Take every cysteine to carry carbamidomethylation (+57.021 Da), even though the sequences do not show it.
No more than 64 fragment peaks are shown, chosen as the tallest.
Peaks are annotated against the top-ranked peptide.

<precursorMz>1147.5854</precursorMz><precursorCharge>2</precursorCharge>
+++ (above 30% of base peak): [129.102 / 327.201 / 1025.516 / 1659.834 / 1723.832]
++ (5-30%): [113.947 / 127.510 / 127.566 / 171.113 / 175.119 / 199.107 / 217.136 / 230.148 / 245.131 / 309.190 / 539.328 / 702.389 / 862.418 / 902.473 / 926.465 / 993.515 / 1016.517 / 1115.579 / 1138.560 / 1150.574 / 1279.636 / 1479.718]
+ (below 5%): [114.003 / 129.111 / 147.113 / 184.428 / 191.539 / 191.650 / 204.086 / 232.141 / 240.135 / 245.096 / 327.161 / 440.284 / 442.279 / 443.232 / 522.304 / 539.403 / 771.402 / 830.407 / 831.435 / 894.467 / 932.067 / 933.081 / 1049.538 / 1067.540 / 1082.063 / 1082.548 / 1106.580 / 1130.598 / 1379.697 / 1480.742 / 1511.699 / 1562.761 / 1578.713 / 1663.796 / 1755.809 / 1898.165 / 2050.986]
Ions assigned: 175.119 = y1, 232.141 = y2, 442.279 = y4, 539.328 = y5, 702.389 = y6, 831.435 = y7, 902.473 = y8, 1049.538 = y9, 1150.574 = y10, 1279.636 = y11, 1479.718 = y13, 1723.832 = y15, 862.418 = y15++, 926.465 = y16++, 1025.516 = y18++, 1082.063 = y19++, 245.131 = b2, 443.232 = b4, 1755.809 = b15, 522.304 = y5-NH3, 1659.834 = y15-CH4SO, 894.467 = y16-CH4SO++, 993.515 = y18-CH4SO++, 1016.517 = y18-H2O++, 217.136 = a2, 1115.579 = prec-CH4SO++, 1138.560 = prec-H2O++, 171.113 = int LG, 199.107 = int PT, 230.148 = int TK, 245.096 = int PM[Oxidation], 309.190 = int PTK-H2O, 327.201 = int PTK, 440.284 = int IPTK
Proposed peptide: MIPTKPM[Oxidation]TVETFAEYPPLGR
Estimated confidence: very high
Other possibilities: none found
Molecular formula: C104H164N24O30S2; Calculated mass: 2293.1487 Da; Bonds covered: 15 of 19; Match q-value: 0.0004; Order taken from the database: P3-T4, P6-M7, T8-V9, P17-L18

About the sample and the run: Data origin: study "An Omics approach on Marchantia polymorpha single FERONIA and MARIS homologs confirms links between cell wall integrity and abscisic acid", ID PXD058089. Species: Marchantia polymorpha. The sample: run type: fraction series; material: thallus with rhizoids; pooled conditions: Tak-1, Tak-2, Mpfer-1, Mpmri-1; extract: strong cation exchange fractionation; fraction: SCX fraction 7. Digestion enzyme: trypsin. MS2 spectra: HCD, acquired on Q Exactive Plus.